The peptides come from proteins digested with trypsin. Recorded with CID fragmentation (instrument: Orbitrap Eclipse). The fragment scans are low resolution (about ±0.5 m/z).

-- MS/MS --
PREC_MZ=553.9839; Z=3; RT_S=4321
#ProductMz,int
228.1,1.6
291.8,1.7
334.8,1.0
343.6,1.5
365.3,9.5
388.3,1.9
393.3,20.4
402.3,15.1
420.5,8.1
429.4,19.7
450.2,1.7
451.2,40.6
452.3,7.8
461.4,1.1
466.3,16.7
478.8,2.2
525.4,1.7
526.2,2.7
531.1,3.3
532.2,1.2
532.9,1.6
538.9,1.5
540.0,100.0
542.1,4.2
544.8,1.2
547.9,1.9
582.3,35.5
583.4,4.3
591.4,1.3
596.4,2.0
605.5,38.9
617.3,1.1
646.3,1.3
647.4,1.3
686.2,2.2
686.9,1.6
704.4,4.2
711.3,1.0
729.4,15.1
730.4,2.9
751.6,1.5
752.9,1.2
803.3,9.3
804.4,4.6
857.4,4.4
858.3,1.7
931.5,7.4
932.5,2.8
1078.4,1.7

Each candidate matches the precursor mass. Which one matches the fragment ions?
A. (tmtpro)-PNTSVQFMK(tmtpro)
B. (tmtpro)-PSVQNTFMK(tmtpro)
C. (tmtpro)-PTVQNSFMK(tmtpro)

A.

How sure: 0.99
Interpreted peaks: 451.2 y1, 582.3 y2, 729.4 y3, 365.3 y3++, 857.4 y4, 429.4 y4++, 478.8 y5++, 402.3 b1, 704.4 b4, 803.3 b5, 931.5 b6, 466.3 b6++, 540.0 b7++, 605.5 b8++, 393.3 b5-H2O++, 596.4 b8-H2O++, 452.3 y1 isotope, 583.4 y2 isotope, 730.4 y3 isotope, 804.4 b5 isotope, 858.3 y4 isotope, 932.5 b6 isotope